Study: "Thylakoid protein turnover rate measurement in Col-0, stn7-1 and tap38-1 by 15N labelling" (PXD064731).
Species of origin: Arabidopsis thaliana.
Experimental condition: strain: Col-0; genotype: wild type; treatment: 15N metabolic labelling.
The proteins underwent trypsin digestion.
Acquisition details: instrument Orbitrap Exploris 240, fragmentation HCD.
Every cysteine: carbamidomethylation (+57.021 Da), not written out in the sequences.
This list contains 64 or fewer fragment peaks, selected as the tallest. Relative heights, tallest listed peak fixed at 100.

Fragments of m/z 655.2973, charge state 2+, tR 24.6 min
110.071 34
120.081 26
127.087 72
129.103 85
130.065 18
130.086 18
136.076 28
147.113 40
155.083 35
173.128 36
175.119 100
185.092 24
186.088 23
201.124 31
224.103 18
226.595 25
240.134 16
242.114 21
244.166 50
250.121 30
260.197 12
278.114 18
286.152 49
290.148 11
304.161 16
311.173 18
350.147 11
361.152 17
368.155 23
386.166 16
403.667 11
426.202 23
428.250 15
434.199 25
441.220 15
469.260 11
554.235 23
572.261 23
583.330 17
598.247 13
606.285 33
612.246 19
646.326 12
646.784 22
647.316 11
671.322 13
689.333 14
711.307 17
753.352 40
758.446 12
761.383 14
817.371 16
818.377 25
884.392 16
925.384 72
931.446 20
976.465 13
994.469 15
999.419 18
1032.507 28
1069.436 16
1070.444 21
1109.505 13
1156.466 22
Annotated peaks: 175.12 is y1, 606.29 is y5, 753.35 is y6, 884.39 is y7, 999.42 is y8, 1070.44 is y9, 240.13 is b2, 311.17 is b3, 426.20 is b4, 286.15 is y2-NH3, 646.78 is p-NH3 2+, 120.08 is imm. F
Sequences that fit:
- (-17.03)-QKADMFSESQR	99%
Calculated monoisotopic mass: 1308.5769 Da
Mass error: +2.4 ppm
Intensity explained: 24%
Backbone bonds with an ion: 6 of 10
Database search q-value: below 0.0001
Precursor neutral mass: 1308.580 Da
Stretches of unproven order: Q1-K2, S7-Q10